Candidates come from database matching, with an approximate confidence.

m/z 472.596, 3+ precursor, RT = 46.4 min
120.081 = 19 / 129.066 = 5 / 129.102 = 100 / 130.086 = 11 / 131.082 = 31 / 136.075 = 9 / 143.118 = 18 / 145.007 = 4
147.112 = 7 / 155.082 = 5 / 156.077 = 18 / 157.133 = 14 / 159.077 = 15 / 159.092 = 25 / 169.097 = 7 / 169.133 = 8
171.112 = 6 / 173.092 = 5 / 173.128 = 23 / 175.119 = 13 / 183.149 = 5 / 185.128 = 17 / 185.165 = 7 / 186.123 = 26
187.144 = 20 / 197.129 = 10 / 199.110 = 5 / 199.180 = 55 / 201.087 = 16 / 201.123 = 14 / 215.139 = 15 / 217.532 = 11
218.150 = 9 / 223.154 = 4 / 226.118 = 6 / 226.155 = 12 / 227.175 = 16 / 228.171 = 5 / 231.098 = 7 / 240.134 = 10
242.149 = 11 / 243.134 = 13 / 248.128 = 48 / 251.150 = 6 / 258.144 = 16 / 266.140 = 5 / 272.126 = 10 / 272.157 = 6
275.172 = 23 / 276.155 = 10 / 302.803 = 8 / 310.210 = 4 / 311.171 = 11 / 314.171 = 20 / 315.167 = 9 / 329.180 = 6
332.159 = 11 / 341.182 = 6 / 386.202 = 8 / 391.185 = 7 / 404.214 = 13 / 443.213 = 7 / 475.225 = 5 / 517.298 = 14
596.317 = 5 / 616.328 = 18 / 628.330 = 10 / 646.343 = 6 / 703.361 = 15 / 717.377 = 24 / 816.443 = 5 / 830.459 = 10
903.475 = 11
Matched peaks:
  147.112 y1+ +K
  276.155 y2+ +E
  391.185 y3+ +D
  616.328 y5+ +PK
  703.361 y6+ +S
  816.443 y7+ +I
  903.475 y8+ +S
  159.077 b2+ +SA
  272.157 b3+ +I
  129.102 y1-H2O+
  130.086 y1-NH3+
  258.144 y2-H2O+
  131.082 a2+
Rank 1: SAIAGLSISPKDEK
Probability: 99%
Mods: none
Formula: C61H106N16O22
Calculated mass: 1414.7668 Da
Intensity explained: 25%
Cleavages seen: 9 of 13
Neutral mass: 1414.766 Da
Specificity: one end was not made by the enzyme
Order taken from the database: S1-A2, A4-L6, P10-K11

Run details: Recorded for this sample: material: conidial surface peptides (trypsin shaving); medium: potato dextrose agar. The sample was digested using trypsin. Analysis was carried out on Q Exactive HF.